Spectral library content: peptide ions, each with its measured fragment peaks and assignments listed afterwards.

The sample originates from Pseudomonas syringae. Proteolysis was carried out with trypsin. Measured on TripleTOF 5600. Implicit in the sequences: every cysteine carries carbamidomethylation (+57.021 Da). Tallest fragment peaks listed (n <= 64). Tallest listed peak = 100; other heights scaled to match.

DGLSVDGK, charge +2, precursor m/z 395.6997
110.0701 4.4%
129.1019 5.5% "y1-H2O"
130.0907 7.2%
143.1155 3.9%
145.0630 4.0% "a2"
147.1138 6.6% "y1"
173.0562 7.2% "b2"
187.1120 6.2%
193.1010 3.3%
204.1254 8.2%
204.1350 14.0% "y2"
213.0940 8.3%
215.1050 3.5% "VD internal"
217.0984 3.9%
240.1299 10.0%
240.1454 3.9%
244.1294 4.8% "y5-H2O^2+"
258.1391 4.4%
258.1525 3.9%
262.1386 11.6%
268.1246 5.0% "b3-H2O"
286.1358 8.3% "b3"
297.9884 4.2%
301.1548 4.4% "y3-H2O"
302.1326 3.9% "y3-NH3"
319.1611 30.6% "y3"
338.1861 4.2% "y7^2+"
352.1329 8.0%
354.8120 3.9%
355.1588 6.5% "b4-H2O"
373.1714 3.3% "b4"
376.2174 5.5%
381.1577 3.3%
386.7013 5.0% "precursor-H2O^2+"
387.1877 3.9% "precursor-NH3^2+"
388.1846 7.0%
418.2319 17.8% "y4"
425.2066 3.9%
437.6827 3.6%
462.7451 3.1%
471.2664 3.9%
482.2128 13.4%
482.2333 24.7%
487.2477 4.4% "y5-H2O"
494.2185 23.6%
494.7321 3.3%
505.2595 100.0% "y5"
505.2792 41.7%
527.2776 4.4%
555.3401 3.3%
600.3145 9.5%
604.3135 4.4%
605.3459 3.3%
618.3470 5.5% "y6"
618.3529 24.2%
650.2583 8.3%
661.3115 2.9%
675.3683 5.1% "y7"
685.3563 4.3%
699.3906 6.6%
747.3506 3.1%
754.3744 5.5%
790.4221 12.1%
874.3368 4.4%
Assignment confidence: confident, 99%

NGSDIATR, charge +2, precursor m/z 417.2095
127.0486 6.5%
144.0737 4.9%
155.0420 2.1%
172.0725 18.0% "b2"
175.1171 6.0% "y1"
201.1191 2.4%
202.9089 2.7%
207.0424 2.7%
214.0842 3.7%
220.9187 13.7%
225.0479 5.3%
225.0597 2.4%
229.1183 2.3% "DI internal"
238.9277 8.3%
241.0924 3.2% "b3-H2O"
242.0778 8.3% "b3-NH3"
259.1004 4.8% "b3"
259.1398 5.5% "y2-NH3"
260.0855 2.3% "GSD internal"
276.1659 18.9% "y2"
282.8744 2.1%
298.1406 2.8%
300.8734 3.0%
300.8881 6.1%
318.8958 41.4%
322.0653 3.5%
329.1980 3.1% "y3-H2O"
330.1762 6.0% "y3-NH3"
336.9053 16.9%
339.0934 6.9%
340.0788 2.9%
347.2025 100.0% "y3"
356.1172 3.9% "b4-H2O"
357.1016 8.6% "b4-NH3"
370.1711 2.6%
374.1291 6.9% "b4"
374.1476 2.3%
383.1583 4.0%
399.2014 2.5%
399.6906 6.8%
411.1487 2.1%
442.1964 8.6%
443.2650 2.6% "y4-NH3"
460.2856 57.6% "y4"
470.1844 5.5% "b5-NH3"
470.2065 2.5%
557.3065 3.3% "y5-H2O"
558.3026 2.3%
575.3162 78.1% "y5"
644.3141 2.5%
644.3340 6.7% "y6-H2O"
644.3533 3.9%
662.3415 50.8% "y6"
662.3677 19.7%
701.3562 2.9% "y7-H2O"
711.3390 4.1%
719.3687 52.8% "y7"
720.3525 2.3%
729.3543 74.0%
729.3793 2.2%
781.3498 4.6%
799.3594 9.6%
815.3982 37.4%
917.4268 2.6%
Assignment confidence: confident, 99%

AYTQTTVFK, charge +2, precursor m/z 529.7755
120.0821 15.2% "F immonium"
136.0753 24.3% "Y immonium"
147.1137 12.2% "y1"
207.1115 39.5% "a2"
212.1021 15.3%
215.1379 16.8%
235.1078 38.2% "b2"
243.1324 15.3%
244.1313 21.3%
258.1551 13.1%
261.1540 15.2%
294.1834 27.4% "y2"
298.1418 16.0%
314.1720 15.2%
336.1604 18.2% "b3"
343.1827 13.0%
386.2019 13.0%
414.1877 13.8%
437.2230 12.2%
464.2325 12.2%
470.7565 16.8%
480.7168 12.2%
488.7638 12.2%
494.2995 19.1% "y4"
512.2540 13.0%
513.2719 18.4%
520.8090 21.3%
556.3300 21.3%
557.3441 33.5%
558.3525 55.6%
595.3502 54.7% "y5"
657.4066 24.3%
685.2956 13.1%
702.3839 19.2%
705.4139 9.9%
706.3826 19.2% "y6-NH3"
723.3848 19.1%
723.4347 27.4%
727.4503 16.8%
754.3477 12.2%
806.4279 13.8%
806.4448 23.2% "y7-H2O"
813.5010 19.1%
815.4990 73.0%
816.4764 27.4%
824.4177 21.3%
824.4485 16.1% "y7"
824.4588 100.0%
858.3848 12.2%
858.4214 11.1%
969.5025 18.2% "y8-H2O"
987.5118 7.0% "y8"
1028.4902 6.1%
1040.5419 67.9%
1057.6251 28.2%
Assignment confidence: fairly confident, 90%

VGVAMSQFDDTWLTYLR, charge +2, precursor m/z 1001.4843
175.1208 5.4% "y1"
216.0958 4.7% "SQ internal"
228.1315 9.4%
256.1635 16.0% "b3"
288.1361 3.8% "TW internal"
288.2035 4.7% "y2"
294.1808 5.1%
299.2085 5.8% "a4"
327.2026 13.1% "b4"
359.1699 9.8%
365.2213 6.2%
382.2431 10.0%
396.2171 3.8%
430.2437 6.4%
451.2671 18.0% "y3"
458.2423 11.7% "b5"
524.2686 4.0%
524.2841 4.5%
552.3162 27.1% "y4"
596.3539 4.1%
665.3695 4.4%
665.3962 15.3% "y5"
673.3210 4.2%
673.3429 6.1% "b7"
767.3862 3.9%
820.4094 5.5% "b8"
851.4549 5.1%
851.4775 15.3% "y6"
952.5305 26.6% "y7"
972.5223 4.9%
992.4908 4.6% "precursor-H2O^2+"
992.9766 4.4% "precursor-NH3^2+"
996.4366 5.8%
1050.4613 4.3% "b10"
1067.5258 11.0%
1067.5544 15.9% "y8"
1068.5811 4.4%
1151.4821 4.5% "b11"
1152.5604 5.2%
1153.5258 5.1%
1182.5793 52.5% "y9"
1183.5607 6.7%
1329.6454 100.0% "y10"
1337.5708 3.8% "b12"
1423.6494 3.8%
1424.6810 3.9%
1439.6901 8.2% "y11-H2O"
1440.6393 5.5%
1440.6613 8.0% "y11-NH3"
1450.6592 3.8% "b13"
1457.6552 4.7%
1457.6742 13.2%
1457.7062 25.3% "y11"
1457.7343 21.0%
1526.6877 5.1%
1526.7316 9.4% "y12-H2O"
1526.7861 4.1%
1544.7235 95.3% "y12"
1544.7826 17.4%
1545.6899 7.1%
1545.7611 19.9%
1829.9484 46.8%
2056.1250 6.8%
2185.1575 5.4%
Assignment confidence: confident, 99%